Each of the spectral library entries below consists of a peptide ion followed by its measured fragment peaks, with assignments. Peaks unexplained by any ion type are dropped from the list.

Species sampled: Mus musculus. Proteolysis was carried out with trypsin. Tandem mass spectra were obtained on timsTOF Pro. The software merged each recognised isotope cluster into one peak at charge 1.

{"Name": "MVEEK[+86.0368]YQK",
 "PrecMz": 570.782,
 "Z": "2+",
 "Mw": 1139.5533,
 "mz": [275.170, 360.155, 438.233, 473.224, 489.193, 703.337, 781.406, 893.434, 910.451, 994.457, 1009.518, 1140.557],
 "intensity": [1, 2, 2, 2, 2, 2, 11, 3, 44, 1, 15, 100],
 "assignment": ["y2", "b3", "y3", "int EEK[+86.0368]", "b4", "b5", "y5", "y6-17", "y6", "b7", "y7", "prec"]}
Confidence: high, 90%

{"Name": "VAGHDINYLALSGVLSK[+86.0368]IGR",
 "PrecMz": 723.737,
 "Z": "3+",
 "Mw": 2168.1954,
 "mz": [232.141, 345.225, 435.711, 458.280, 472.276, 480.219, 492.250, 501.800, 549.338, 559.356, 646.387, 707.344, 759.471, 842.412, 858.539, 870.408, 915.562, 955.494, 966.470, 983.493, 984.589, 1002.594, 1054.530, 1150.583, 1167.617, 1186.720, 1236.635, 1254.642, 1293.658, 1311.665, 1382.748, 1410.734, 1505.806, 1523.818, 1582.859, 1610.857, 1806.971, 1824.982, 2169.203],
 "intensity": [5, 24, 2, 3, 2, 2, 6, 7, 2, 32, 100, 9, 79, 2, 27, 15, 71, 6, 3, 6, 3, 47, 95, 5, 47, 6, 20, 42, 48, 21, 13, 81, 8, 43, 3, 20, 16, 21, 26],
 "assignment": ["y2", "y3", "b8^2", "y8^2", "int SK[+86.0368]IG", "b5", "b9^2", "y9^2", "y10-18^2", "y4", "y5", "b7", "y6", "a8", "y7", "b8", "y8", "a9", "b9-17", "b9", "y9-18", "y9", "b10", "b11-17", "b11", "y11", "b12-18", "b12", "b13-18", "b13", "a14", "b14", "b15-18", "b15", "a16", "b16", "b17-18", "b17", "prec"]}
Confidence: high, 90%

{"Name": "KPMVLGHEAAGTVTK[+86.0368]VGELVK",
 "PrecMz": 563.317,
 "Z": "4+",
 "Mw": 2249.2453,
 "mz": [316.188, 359.263, 399.220, 415.254, 429.771, 508.774, 527.315, 545.327, 569.343, 644.396, 858.527, 941.568, 959.575, 963.506, 1034.546, 1091.568, 1164.618, 1174.600, 1192.609, 1273.670, 1291.681, 1374.717, 1588.849, 1606.864, 1705.925, 1891.999, 2005.073, 2104.141, 2250.248],
 "intensity": [2, 2, 2, 2, 1, 1, 1, 81, 1, 100, 38, 6, 51, 4, 8, 9, 4, 31, 53, 36, 45, 53, 50, 35, 10, 5, 5, 2, 11],
 "assignment": ["int TK[+86.0368]", "y3", "int VGEL", "int VTK[+86.0368]", "y7^2", "b10-18^2", "y5-18", "y5", "b5", "y6", "y7", "y8-18", "y8", "b9", "b10", "b11", "a12", "b12-18", "b12", "b13-18", "b13", "b14-18", "b15-18", "b15", "b16", "b18", "b19", "b20", "prec"]}
Confidence: high, 90%

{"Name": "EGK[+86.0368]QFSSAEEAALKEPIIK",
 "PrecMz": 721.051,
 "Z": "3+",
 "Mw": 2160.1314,
 "mz": [383.193, 400.221, 401.199, 450.198, 511.247, 529.262, 616.781, 659.028, 727.469, 807.939, 840.555, 846.411, 904.410, 979.043, 988.034, 1311.755, 1398.791, 1485.818, 1632.886, 1760.940, 2161.147],
 "intensity": [12, 2, 11, 1, 8, 3, 2, 7, 2, 2, 3, 2, 1, 3, 2, 3, 8, 40, 44, 46, 100],
 "assignment": ["b3-18", "int GK[+86.0368]Q", "b3", "int QFSS", "b4-18", "b4", "b11-18^2", "y17^3", "y6", "y15-18^2", "y7", "b15^2", "b8-17", "y17-18^2", "y17^2", "y12", "y13", "y14", "y15", "y16", "prec"]}
Confidence: high, 90%